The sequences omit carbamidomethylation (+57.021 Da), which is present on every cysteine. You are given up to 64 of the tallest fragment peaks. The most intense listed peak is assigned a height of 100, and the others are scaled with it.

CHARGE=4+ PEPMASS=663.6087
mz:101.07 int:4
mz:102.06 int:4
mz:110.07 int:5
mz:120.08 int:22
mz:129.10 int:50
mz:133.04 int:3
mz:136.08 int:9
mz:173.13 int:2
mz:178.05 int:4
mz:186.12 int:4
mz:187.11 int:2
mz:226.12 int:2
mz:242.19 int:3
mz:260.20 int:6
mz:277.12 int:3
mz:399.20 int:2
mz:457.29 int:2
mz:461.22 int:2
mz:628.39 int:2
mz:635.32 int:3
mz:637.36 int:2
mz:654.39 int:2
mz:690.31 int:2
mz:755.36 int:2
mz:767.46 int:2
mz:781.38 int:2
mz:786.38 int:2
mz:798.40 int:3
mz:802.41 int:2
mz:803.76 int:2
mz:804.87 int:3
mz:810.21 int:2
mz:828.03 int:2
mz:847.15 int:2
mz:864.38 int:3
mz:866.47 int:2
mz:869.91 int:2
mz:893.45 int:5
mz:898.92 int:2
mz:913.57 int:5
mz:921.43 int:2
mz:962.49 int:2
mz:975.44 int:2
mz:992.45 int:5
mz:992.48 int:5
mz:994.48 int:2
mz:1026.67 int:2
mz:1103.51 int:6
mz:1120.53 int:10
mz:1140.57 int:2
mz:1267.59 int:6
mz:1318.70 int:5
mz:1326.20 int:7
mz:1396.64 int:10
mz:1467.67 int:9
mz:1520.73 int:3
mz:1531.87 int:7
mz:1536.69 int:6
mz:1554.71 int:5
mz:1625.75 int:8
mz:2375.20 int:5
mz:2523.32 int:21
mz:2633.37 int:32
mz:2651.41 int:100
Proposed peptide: KDSGRDYVAQFEASALGKQLNLKL
Assignment confidence: firm, 99%
Chemical formula: C117H191N33O37; Monoisotopic mass: 2650.4079 Da; Explained intensity: 63%; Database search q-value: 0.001; Source protein: Apolipoprotein A-I (APOA1, P15497); Residues: 46-69; Precursor neutral mass: 2650.406 Da
Assignments:
  101.07 Q immonium
  102.06 E immonium
  120.08 F immonium
  136.08 Y immonium
  226.12 b(2)-H2O
  242.19 y(2)-H2O
  260.20 y(2)
  457.29 y(8)++
  461.22 b(8)++
  628.39 y(12)++
  690.31 b(12)-NH3++
  804.87 b(15)-NH3++
  869.91 b(16)++
  893.45 a(8)
  913.57 y(8)
  921.43 b(8)
  975.44 b(9)-NH3
  992.48 b(9)
  1026.67 y(9)
  1103.51 b(10)-NH3
  1120.53 b(10)
  1267.59 b(11)
  1326.20 parent++
  1396.64 b(12)
  1467.67 b(13)
  1531.87 y(14)
  1536.69 b(14)-H2O
  1554.71 b(14)
  1625.75 b(15)
  2375.20 b(22)-NH3
  2523.32 y(23)
  2651.41 parent

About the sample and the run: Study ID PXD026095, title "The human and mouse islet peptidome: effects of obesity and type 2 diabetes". Species listed for the study: Homo sapiens and Mus musculus. Protease: none. The peptides were measured on Q Exactive.